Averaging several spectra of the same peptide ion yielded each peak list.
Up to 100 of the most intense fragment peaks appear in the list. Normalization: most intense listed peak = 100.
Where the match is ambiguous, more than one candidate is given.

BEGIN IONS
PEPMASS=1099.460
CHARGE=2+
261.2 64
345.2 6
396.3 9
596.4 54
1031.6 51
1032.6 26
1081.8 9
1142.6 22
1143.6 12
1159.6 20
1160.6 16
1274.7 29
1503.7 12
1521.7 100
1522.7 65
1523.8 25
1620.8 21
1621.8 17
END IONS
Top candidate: ASSSGSTVSC[Carbamidomethyl]DQGFC[Carbamidomethyl]AATYGGK (highly likely)
Modifications: carbamidomethylation on C10 and carbamidomethylation on C15
Formula: C88H136N26O36S2
Share of listed intensity explained: 91%
Bond coverage: 7 of 21
Annotation: 1521.7 is y14; 1522.7 is y14 isotope; 261.2 is y3; 596.4 is y6; 1031.6 is y10; 1274.7 is y12; 1032.6 is y10 isotope; 1142.6 is y11-NH3; 1620.8 is y15; 1159.6 is y11; 1621.8 is y15 isotope; 1160.6 is y11 isotope; 1143.6 is y11-NH3 isotope; 1503.7 is y14-H2O

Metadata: Biological source: Zea mays. Frag. method: HCD. Fragment masses are of low resolution, good to about 0.5 m/z.